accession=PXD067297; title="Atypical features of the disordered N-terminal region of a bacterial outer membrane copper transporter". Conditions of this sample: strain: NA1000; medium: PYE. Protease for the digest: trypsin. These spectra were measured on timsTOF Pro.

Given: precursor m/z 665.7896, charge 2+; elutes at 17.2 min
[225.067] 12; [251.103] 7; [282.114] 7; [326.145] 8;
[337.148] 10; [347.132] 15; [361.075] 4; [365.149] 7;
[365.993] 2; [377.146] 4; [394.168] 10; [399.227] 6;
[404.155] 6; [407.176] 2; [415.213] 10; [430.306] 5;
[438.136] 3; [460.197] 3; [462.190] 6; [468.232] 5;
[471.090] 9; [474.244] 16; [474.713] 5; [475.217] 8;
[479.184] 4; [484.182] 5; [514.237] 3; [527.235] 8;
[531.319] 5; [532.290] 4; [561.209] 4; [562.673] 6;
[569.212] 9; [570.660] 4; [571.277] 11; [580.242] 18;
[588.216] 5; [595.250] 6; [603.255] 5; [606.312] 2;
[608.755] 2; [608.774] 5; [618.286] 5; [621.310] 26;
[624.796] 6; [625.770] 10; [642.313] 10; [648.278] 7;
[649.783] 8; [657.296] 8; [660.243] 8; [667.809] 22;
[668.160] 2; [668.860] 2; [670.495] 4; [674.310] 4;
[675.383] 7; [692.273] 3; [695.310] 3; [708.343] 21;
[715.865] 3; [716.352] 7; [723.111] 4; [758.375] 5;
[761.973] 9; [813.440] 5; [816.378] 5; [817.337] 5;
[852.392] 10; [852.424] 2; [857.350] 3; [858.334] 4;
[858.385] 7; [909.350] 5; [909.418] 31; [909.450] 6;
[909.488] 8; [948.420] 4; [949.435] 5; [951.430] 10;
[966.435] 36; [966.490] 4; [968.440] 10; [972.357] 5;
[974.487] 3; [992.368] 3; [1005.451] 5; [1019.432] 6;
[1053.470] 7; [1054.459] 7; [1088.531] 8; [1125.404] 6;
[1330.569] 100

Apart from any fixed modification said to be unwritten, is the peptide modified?
No, there is none to report.

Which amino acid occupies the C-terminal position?
Arginine, symbol R.

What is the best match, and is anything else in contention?
GGYSGGGSSFGGGQR, almost certain

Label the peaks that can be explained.
| m/z | ion |
|---|---|
| 1330.569 | prec |
| 966.435 | y11 |
| 909.418 | y10 |
| 621.310 | y6 |
| 708.343 | y7 |
| 474.244 | y5 |
| 347.132 | b4-H2O |
| 852.392 | y9 |
| 527.235 | y12^2+ |
| 475.217 | y11-NH3^2+ |
| 365.149 | b4 |
| 1053.470 | y12 |
| 404.155 | b5-H2O |
| 474.713 | y11-H2O^2+ |
| 608.774 | y13^2+ |
| 479.184 | b6 |
| 948.420 | y11-H2O |
| 857.350 | b10 |
| 692.273 | b9-H2O |

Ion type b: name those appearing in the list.
b4, b6 and b10.

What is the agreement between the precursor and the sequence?
m/z calculated: 665.7922. Resulting error: -3.9 ppm.

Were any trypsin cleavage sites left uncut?
It has none.

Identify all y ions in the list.
y5, y6, y7, y9, y10, y11, y12 and y13.